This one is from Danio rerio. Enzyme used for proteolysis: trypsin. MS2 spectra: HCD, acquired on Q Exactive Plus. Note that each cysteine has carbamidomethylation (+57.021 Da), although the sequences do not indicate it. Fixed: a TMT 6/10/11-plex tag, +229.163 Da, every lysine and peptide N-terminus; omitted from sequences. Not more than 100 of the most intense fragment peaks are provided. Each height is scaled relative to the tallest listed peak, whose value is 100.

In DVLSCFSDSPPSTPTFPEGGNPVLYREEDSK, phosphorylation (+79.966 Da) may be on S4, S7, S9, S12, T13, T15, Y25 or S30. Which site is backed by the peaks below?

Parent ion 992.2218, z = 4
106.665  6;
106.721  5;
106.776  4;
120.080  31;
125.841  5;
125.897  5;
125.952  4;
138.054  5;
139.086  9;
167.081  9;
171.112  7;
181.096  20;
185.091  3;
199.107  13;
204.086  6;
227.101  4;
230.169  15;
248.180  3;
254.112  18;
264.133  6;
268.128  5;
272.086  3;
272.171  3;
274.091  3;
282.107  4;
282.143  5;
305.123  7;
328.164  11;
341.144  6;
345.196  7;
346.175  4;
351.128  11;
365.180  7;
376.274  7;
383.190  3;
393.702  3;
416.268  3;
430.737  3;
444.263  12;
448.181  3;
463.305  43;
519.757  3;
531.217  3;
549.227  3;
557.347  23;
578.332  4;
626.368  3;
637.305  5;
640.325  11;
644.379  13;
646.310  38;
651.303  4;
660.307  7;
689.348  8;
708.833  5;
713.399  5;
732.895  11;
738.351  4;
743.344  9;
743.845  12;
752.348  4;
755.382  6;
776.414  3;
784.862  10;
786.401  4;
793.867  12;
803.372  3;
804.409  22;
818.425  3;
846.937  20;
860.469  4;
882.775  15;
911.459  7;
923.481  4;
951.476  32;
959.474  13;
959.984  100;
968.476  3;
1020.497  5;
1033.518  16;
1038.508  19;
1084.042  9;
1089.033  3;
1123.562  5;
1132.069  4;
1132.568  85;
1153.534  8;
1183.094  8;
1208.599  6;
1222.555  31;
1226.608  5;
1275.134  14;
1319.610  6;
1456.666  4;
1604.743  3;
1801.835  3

DVLSCFSDS[Phospho]PPSTPTFPEGGNPVLYREEDSK, with S9 as the site. Fits S9, not S7: b_7 at 1038.508 and b_8 at 1153.534. S9, not S12, is consistent with y_22+++ at 882.775, y_20++ at 1226.608 and y_21++ at 1275.134. Looking at y_22+++ at 882.775, y_19++ at 1183.094 and y_21++ at 1275.134, the match is with S9, not with T13.

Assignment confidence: 0.99
What each peak is:
120.080  immonium F
167.081  internal PS-H2O
171.112  internal TP-CO
181.096  internal TP-H2O
185.091  internal PS
199.107  internal TP
227.101  internal PE
230.169  whole tag
264.133  internal PPS-H2O
282.143  internal PPS
328.164  internal PTF-H2O
341.144  internal PEGG
345.196  b_1
346.175  internal PTF
376.274  y_1
383.190  internal PPST
416.268  a_2
444.263  b_2
463.305  y_2
557.347  b_3
578.332  y_3
626.368  b_4-H2O
640.325  y_15+++
644.379  b_4
689.348  y_16+++
732.895  y_10++
755.382  y_18+++
776.414  a_5
786.401  b_5-H2O
804.409  b_5
818.425  y_12++
846.937  y_13++
882.775  y_22+++
911.459  y_14++
923.481  a_6
951.476  b_6
959.984  y_15++
1020.497  b_7-H2O
1033.518  y_16++
1038.508  b_7
1084.042  y_17++
1123.562  y_18-H2O++
1132.568  y_18++
1153.534  b_8
1183.094  y_19++
1222.555  b_9-H3PO4
1226.608  y_20++
1275.134  y_21++
1319.610  b_10-H3PO4
1604.743  b_13-H3PO4